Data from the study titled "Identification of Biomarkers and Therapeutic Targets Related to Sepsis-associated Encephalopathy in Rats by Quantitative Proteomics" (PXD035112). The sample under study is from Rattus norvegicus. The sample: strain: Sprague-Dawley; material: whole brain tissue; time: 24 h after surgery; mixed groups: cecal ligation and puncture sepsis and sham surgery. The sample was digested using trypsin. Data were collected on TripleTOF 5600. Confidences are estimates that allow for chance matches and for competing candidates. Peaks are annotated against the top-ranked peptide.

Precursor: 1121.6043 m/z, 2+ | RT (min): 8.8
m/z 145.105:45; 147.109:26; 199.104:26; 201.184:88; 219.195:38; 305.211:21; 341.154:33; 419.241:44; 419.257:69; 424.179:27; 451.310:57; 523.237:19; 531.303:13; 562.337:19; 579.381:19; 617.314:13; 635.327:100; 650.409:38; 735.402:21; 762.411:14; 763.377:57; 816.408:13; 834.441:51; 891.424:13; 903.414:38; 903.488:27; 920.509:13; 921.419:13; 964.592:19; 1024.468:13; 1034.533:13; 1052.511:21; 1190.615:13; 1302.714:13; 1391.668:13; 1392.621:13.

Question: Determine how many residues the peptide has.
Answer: The peptide has 15 residues.

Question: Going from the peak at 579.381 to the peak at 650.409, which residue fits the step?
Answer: The residue mass of alanine (A) is 71.037, which matches the gap of 71.028.

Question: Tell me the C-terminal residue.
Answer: Lysine (K)

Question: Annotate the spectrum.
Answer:
| m/z | ion |
|---|---|
| 305.211 | tag ion |
| 419.257 | b1 |
| 451.310 | y1 |
| 579.381 | y2 |
| 617.314 | b3-H2O |
| 635.327 | b3 |
| 650.409 | y3 |
| 763.377 | b4 |
| 816.408 | b5-H2O |
| 834.441 | b5 |
| 964.592 | y6 |
| 1052.511 | b7 |
| 1392.621 | b10 |

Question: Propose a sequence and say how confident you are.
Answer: (+304.21)-NTDQASMPENTVAQK(+304.21)
Probability: 99%

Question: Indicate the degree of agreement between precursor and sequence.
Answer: The calculated m/z comes out at 1121.5833, for an error of +18.7 ppm.